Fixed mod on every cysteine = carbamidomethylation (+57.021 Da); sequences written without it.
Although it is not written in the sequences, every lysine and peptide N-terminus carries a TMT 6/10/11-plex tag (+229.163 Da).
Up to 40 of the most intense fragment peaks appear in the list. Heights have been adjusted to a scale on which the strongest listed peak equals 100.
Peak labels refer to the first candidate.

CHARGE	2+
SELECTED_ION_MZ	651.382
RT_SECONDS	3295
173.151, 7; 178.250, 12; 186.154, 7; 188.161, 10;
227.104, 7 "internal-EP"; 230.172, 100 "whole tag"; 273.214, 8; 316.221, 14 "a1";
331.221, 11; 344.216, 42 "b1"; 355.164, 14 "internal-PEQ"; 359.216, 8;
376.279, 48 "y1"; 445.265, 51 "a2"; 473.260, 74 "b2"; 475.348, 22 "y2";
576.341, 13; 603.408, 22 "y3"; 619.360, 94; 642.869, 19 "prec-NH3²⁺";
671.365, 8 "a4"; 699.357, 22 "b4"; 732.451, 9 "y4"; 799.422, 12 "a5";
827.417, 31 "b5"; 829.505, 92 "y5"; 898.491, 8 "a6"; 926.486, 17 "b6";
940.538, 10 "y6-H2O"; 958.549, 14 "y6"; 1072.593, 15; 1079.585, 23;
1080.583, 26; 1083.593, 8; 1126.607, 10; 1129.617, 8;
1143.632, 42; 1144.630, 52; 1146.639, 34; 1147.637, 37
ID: NEPEQVK, 99%
Modified residues: only the fixed ones
Chemical formula: C51[13C]8H98N12[15N]2O18
Share of listed intensity explained: 60%
Backbone bonds with an ion: 6 of 6
From protein: GMP synthase [glutamine-hydrolyzing] (guaA, B8FNW7)
Protein's organism: Desulfitobacterium hafniense
Precursor neutral mass: 1300.749 Da
Order not shown by the fragments: none

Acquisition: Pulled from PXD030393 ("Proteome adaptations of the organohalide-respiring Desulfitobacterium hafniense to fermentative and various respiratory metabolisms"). The material is from Desulfitobacterium hafniense DCB-2. Enzymatic digestion was performed using trypsin. Instrument = Orbitrap Fusion Lumos; fragmentation = HCD.